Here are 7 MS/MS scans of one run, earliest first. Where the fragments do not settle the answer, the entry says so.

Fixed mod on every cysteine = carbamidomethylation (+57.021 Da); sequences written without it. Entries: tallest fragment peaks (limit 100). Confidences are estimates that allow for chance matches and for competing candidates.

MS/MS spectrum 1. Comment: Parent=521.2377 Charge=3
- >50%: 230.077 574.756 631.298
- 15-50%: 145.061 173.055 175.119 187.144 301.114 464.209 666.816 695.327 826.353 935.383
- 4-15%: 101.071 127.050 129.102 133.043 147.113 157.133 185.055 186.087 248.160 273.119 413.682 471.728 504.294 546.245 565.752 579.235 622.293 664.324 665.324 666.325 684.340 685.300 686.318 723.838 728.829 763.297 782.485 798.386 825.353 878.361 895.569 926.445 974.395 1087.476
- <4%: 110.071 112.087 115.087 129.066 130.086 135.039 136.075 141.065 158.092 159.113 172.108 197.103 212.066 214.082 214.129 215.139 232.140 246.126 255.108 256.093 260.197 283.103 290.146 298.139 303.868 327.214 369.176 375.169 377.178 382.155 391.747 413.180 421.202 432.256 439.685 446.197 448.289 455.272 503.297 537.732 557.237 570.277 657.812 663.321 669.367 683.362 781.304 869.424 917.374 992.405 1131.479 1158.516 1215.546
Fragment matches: y11^2 at 631.298 | y10^2 at 574.756 | b3 at 230.077 | y4 at 464.209 | y13^2 at 695.327 | b2 at 173.055 | y1 at 175.119 | y12^2 at 666.816 | b4 at 301.114 | a2 at 145.061 | y8 at 935.383 | y5 at 579.235 | y6-H2O at 763.297 | y11-H2O^2 at 622.293 | y2-NH3 at 273.119 | b8 at 684.340 | y10-H2O^2 at 565.752 | b8-H2O at 666.325 | y13-H2O^2 at 686.318 | int. GA-CO at 101.071 | y14^2 at 723.838 | int. GGA at 186.087 | y7 at 878.361 | y9^2 at 546.245 | y1-NH3 at 158.092 | y6 at 781.304 | b3-H2O at 212.066 | b4-H2O at 283.103 | y10-NH3 at 1131.479 | int. LGR at 327.214 | y12-H2O^2 at 657.812 | y3 at 377.178 | int. GA at 129.066 | immonium R-NH3 at 112.087 | y7^2 at 439.685 | y6-H2O^2 at 382.155 | int. GR at 214.129 | y9-NH3^2 at 537.732 | y4-H2O at 446.197 | y8-H2O at 917.374 | y2 at 290.146
Proposed peptides:
1. DGGALGRGPW[Oxidation]DSSDR (0.90)
Modified residues: oxidation on W10; Organism: Homo sapiens; Order taken from the database: none

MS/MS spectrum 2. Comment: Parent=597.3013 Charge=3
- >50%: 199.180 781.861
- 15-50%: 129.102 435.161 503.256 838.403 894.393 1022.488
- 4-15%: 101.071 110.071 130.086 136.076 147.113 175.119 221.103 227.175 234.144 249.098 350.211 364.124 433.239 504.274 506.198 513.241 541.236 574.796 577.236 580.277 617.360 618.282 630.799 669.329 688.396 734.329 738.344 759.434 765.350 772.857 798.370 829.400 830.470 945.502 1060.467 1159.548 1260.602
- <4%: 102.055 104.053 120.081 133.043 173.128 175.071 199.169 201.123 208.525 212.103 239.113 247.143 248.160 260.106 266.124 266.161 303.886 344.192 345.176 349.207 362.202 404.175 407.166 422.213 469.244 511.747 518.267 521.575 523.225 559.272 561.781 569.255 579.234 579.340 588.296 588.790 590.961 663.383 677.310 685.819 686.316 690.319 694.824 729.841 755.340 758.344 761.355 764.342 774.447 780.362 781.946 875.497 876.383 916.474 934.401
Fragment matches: y13^2 at 781.861 | a2 at 199.180 | y7 at 894.393 | y14^2 at 838.403 | y8 at 1022.488 | y4 at 503.256 | b2 at 227.175 | y6 at 765.350 | y9^2 at 580.277 | y13-H2O^2 at 772.857 | immonium H at 110.071 | y12^2 at 738.344 | y9 at 1159.548 | y10^2 at 630.799 | y1 at 175.119 | y5 at 618.282 | int. TH-H2O at 221.103 | y10 at 1260.602 | immonium Q at 101.071 | y14-H2O^2 at 829.400 | int. HK at 266.161 | int. TH at 239.113 | y11-NH3^2 at 686.316 | y11-H2O^2 at 685.819 | y11^2 at 694.824 | y14^3 at 559.272 | immonium F at 120.081 | int. SSQT at 404.175 | y13^3 at 521.575 | int. LS at 201.123 | y7-H2O at 876.383 | parent-H2O^3 at 590.961 | y8^2 at 511.747 | int. LS-CO at 173.128 | immonium E at 102.055 | int. SS at 175.071
Proposed peptides:
1. LLSSQTHKEFDAQER selected as M+1 (0.99)
Modified residues: none; Organism: Homo sapiens; Order taken from the database: A12-E14

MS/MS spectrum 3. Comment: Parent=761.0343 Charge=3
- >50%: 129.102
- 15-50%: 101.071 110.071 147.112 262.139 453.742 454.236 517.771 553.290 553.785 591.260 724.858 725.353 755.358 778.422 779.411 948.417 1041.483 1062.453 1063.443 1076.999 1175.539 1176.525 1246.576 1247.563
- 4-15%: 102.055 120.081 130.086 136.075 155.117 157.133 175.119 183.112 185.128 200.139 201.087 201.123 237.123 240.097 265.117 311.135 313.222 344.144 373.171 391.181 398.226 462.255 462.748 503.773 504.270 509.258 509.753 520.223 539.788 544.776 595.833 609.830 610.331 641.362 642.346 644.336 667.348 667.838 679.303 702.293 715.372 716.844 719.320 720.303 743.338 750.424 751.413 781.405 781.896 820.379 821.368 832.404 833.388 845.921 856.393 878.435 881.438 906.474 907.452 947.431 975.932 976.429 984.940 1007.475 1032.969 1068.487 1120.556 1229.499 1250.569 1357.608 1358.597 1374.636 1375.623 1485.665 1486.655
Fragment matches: y1-H2O at 129.102 | y9 at 1063.443 | y5 at 591.260 | y11 at 1247.563 | y19^2 at 1076.999 | y18^2 at 1041.483 | y10 at 1176.525 | y2 at 262.139 | b9^2 at 517.771 | b13^2+i at 725.353 | parent-NH3^3 at 755.358 | b10^2 at 553.290 | b7 at 778.422 | b13^2 at 724.858 | immonium H at 110.071 | y8 at 948.417 | b8^2 at 453.742 | y1 at 147.112 | immonium Q at 101.071 | y19-NH3^2 at 1068.487 | y4 at 520.223 | y7 at 833.388 | y3-H2O at 373.171 | y3 at 391.181 | y12 at 1375.623 | y6 at 720.303 | y12-NH3 at 1358.597 | b15^2 at 845.921 | y1-NH3 at 130.086 | b2 at 200.139 | y17^2 at 984.940 | b8 at 906.474 | y13-H2O^2 at 743.338 | y12-H2O at 1357.608 | y18-NH3^2 at 1032.969 | y17-NH3^2 at 976.429 | b10-NH3^2 at 544.776 | b2-NH3 at 183.112 | b9-NH3^2 at 509.258 | y15^2 at 856.393 | b14^2 at 781.405 | b11^2+i at 610.331 | b3 at 313.222 | b12^2 at 667.348 | b6 at 641.362 | immonium E at 102.055 | int. AL-CO at 157.133 | b11^2 at 609.830 | int. EA at 201.087 | y13-NH3 at 1486.655 | b16^2 at 881.438 | y6-H2O at 702.293 | y12-H2O^2 at 679.303 | int. AL at 185.128 | y17-H2O^2 at 975.932 | int. LDD at 344.144 | a7 at 750.424 | y13-H2O at 1485.665
Proposed peptides:
1. KALQEAHQQALDDLQ[Deamidated]AEEDK (0.85)
Modified residues: deamidation on Q15; Order taken from the database: Q4-E5

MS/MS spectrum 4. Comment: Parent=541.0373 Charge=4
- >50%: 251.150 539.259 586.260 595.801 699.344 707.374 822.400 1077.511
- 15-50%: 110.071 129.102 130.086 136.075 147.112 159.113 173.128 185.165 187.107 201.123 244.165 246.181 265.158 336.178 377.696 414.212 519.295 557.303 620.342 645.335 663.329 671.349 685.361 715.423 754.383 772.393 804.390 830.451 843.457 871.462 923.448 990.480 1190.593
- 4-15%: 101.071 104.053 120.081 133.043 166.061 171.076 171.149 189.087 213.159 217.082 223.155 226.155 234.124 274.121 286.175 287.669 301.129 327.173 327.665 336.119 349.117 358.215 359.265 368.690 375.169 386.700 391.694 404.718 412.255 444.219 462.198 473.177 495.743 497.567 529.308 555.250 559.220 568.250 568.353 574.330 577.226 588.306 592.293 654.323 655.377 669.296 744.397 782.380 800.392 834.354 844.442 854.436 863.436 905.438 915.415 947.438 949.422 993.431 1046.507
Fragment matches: y9 at 1077.511 | y10^2 at 595.801 | y9^2 at 539.259 | y11^2 at 645.335 | b7 at 772.393 | y1 at 147.112 | b7-H2O at 754.383 | y2 at 244.165 | y6 at 715.423 | y1-H2O at 129.102 | b5 at 557.303 | b8 at 871.462 | b7-H2O^2 at 377.696 | y1-NH3 at 130.086 | b6 at 685.361 | y8 at 990.480 | y7 at 830.451 | y10 at 1190.593 | y8^2 at 495.743 | immonium Q at 101.071 | immonium F at 120.081 | immonium C(cam) at 133.043 | b4 at 444.219 | a7 at 744.397 | b7^2 at 386.700 | y4 at 412.255 | y6^2 at 358.215 | y5 at 568.353 | y2-H2O at 226.155 | int. SVV at 286.175 | a5 at 529.308 | b8-NH3 at 854.436
Proposed peptides:
1. TGRELQSVVLSCDFRPAPK selected as M+1 (0.99)
Modified residues: only the fixed ones; Organism: Homo sapiens; Order taken from the database: T1-E4, P16-A17

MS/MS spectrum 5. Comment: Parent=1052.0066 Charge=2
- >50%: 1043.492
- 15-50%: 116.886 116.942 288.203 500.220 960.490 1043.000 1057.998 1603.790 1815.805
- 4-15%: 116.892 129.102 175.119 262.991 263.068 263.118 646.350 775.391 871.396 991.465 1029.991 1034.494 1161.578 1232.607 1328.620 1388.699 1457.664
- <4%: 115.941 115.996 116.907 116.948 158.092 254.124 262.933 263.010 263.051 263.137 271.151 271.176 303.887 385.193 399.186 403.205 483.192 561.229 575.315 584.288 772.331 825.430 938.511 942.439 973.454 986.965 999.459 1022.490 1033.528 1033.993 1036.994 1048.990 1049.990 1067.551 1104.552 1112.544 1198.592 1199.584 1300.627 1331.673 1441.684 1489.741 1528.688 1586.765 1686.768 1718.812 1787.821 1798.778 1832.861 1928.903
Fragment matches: parent-NH3^2 at 1043.492 | int. RNNS[Formyl] at 500.220 | y2 at 288.203 | parent-H2O^2 at 1043.000 | b18 at 1815.805 | y1 at 175.119 | y6 at 646.350 | y12 at 1232.607 | y7 at 775.391 | b14 at 1457.664 | b13 at 1328.620 | y11 at 1161.578 | y14 at 1388.699 | y9 at 991.465 | b8 at 871.396 | y15 at 1489.741 | b19 at 1928.903 | b9 at 942.439 | b11 at 1112.544 | y18 at 1832.861 | b2 at 271.151 | b12 at 1199.584 | b17 at 1686.768 | y2-NH3 at 271.176 | y13 at 1331.673 | b15 at 1528.688 | b2-NH3 at 254.124 | y17 at 1718.812 | y1-NH3 at 158.092 | b18-NH3 at 1798.778 | y16-H2O at 1586.765 | y10 at 1104.552 | y5 at 575.315 | y9-H2O at 973.454 | a18 at 1787.821 | b3 at 385.193 | b10 at 999.459 | b7 at 772.331 | a13 at 1300.627
Proposed peptides:
1. NRNNS[Formyl]TGVAGLSEEASAELR (0.80)
2. NRNS[Formyl]NTGVAGLSEEASAELR (0.10)
Two adjacent residues could be the other way round.

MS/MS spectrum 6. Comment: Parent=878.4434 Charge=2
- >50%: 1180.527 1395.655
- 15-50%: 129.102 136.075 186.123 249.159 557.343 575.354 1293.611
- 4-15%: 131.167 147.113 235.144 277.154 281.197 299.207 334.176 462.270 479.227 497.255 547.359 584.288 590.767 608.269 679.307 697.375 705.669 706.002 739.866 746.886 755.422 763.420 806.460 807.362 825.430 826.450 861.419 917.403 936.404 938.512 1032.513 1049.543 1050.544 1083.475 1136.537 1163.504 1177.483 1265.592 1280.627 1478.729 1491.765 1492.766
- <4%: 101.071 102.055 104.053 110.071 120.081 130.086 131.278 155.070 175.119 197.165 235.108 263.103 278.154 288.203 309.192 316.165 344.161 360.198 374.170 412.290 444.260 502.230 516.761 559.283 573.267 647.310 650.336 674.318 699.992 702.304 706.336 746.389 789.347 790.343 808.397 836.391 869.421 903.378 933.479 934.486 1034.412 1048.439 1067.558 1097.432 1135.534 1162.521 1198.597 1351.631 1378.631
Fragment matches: y10 at 1180.527 | int. GK at 186.123 | b5 at 575.354 | y1-H2O at 129.102 | a2 at 249.159 | y11 at 1293.611 | immonium Y at 136.075 | b5-H2O at 557.343 | b2 at 277.154 | b4 at 462.270 | y13 at 1478.729 | int. IGK at 299.207 | y4 at 479.227 | a5 at 547.359 | y13^2 at 739.866 | y10-NH3 at 1163.504 | y7 at 807.362 | y1 at 147.113 | y6 at 679.307 | y8 at 936.404 | y9 at 1083.475 | y10^2 at 590.767 | y5 at 608.269 | b3 at 334.176 | int. PFEQAE at 702.304 | y2 at 278.154 | y10-H2O at 1162.521 | int. IGKL at 412.290 | y11^2 at 647.310 | y7-NH3 at 790.343 | b3-H2O at 316.165 | int. PFEQ at 502.230 | y7-H2O at 789.347 | immonium E at 102.055 | immonium Q at 101.071 | y1-NH3 at 130.086 | int. PFE at 374.170 | immonium M at 104.053 | int. PFEQA at 573.267 | b4-H2O at 444.260 | immonium F at 120.081 | parent-NH3^2 at 869.421
Proposed peptides:
1. YIGKLPFEQAESNMK selected as M+1 (0.99)
Modified residues: none; Organism: Homo sapiens; Order taken from the database: Y1-I2, S12-N13

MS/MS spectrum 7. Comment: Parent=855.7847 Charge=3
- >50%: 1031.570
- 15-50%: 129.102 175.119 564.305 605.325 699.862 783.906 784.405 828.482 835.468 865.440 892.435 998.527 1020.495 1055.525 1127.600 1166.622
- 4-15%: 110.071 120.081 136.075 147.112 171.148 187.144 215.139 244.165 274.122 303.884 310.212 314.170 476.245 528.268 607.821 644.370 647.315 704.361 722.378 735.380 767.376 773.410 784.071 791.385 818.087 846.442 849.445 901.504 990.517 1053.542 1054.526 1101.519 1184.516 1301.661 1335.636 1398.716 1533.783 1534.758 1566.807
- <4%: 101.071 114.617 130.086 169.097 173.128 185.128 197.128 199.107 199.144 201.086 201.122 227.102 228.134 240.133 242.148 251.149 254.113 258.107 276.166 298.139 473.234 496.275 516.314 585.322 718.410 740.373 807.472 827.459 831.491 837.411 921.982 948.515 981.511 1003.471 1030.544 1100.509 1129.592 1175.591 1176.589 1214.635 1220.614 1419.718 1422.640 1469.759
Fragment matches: y20^3+i at 784.405 | y12^2 at 699.862 | y9 at 1127.600 | b8 at 998.527 | y9^2 at 564.305 | y14^2 at 783.906 | y15^2 at 865.440 | y1 at 175.119 | b7 at 835.468 | b10 at 1166.622 | y12 at 1398.716 | b2 at 215.139 | b6 at 722.378 | y17^2 at 990.517 | y14 at 1566.807 | y6 at 773.410 | y20^3 at 784.071 | y7 at 901.504 | y11 at 1301.661 | b3-H2O at 310.212 | y5 at 644.370 | parent-H2O^3 at 849.445 | a2 at 187.144 | immonium H at 110.071 | immonium Y at 136.075 | y13^2 at 735.380 | y10^2 at 607.821 | a7 at 807.472 | int. PA at 169.097 | b2-H2O at 197.128 | y8 at 1030.544 | y16^2 at 921.982 | y10 at 1214.635 | b20-NH3^2 at 1129.592 | y4 at 516.314 | int. PE-CO at 199.107 | b5 at 585.322 | int. PE at 227.102 | b13-H2O at 1419.718 | int. IQ at 242.148 | b8-NH3 at 981.511 | y13 at 1469.759 | y20^2 at 1175.591 | int. QE at 258.107 | immonium Q at 101.071 | int. HL at 251.149
Proposed peptides:
1. LTIQEHLYPAPSSPEKEQLLDR selected as M+1 (0.99)
Modified residues: none; Organism: Homo sapiens; Order taken from the database: L1-T2, I3-E5, L19-D21

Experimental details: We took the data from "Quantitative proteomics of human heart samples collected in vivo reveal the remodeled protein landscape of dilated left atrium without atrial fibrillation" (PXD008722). Sample source (organism): Homo sapiens. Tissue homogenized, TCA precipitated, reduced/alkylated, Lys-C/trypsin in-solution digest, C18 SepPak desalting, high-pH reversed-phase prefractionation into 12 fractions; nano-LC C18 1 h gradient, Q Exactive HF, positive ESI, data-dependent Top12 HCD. Experimental condition: material: right atrium biopsy; clinical group: mitral valve regurgitation; fraction: 3. For digestion, trypsin was used. The method of fragmentation was HCD.